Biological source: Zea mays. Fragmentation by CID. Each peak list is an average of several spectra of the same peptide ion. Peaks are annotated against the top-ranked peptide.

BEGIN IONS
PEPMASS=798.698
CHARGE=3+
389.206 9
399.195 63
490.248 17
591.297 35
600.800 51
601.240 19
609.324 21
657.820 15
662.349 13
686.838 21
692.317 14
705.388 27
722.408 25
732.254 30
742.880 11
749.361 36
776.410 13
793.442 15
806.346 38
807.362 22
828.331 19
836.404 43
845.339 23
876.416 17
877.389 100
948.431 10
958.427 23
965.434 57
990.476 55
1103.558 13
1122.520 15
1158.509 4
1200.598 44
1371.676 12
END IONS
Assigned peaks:
389.21 → y4
490.25 → y5 +T
591.30 → y6 +T
662.35 → y7 +A
749.36 → y8 +S
836.40 → y9 +S
965.43 → y10 +E
732.25 → b6
845.34 → b7 +L
958.43 → b8 +L
1158.51 → b10 +AE
948.43 → y10-NH3
828.33 → b7-NH3
Candidate peptides: {"SEEEEQLLAEDGVESSATTGANK": "99%"}
Mods: none; Chemical formula: C96H156N26O45; Intensity explained: 34%; Bond coverage: 11 of 22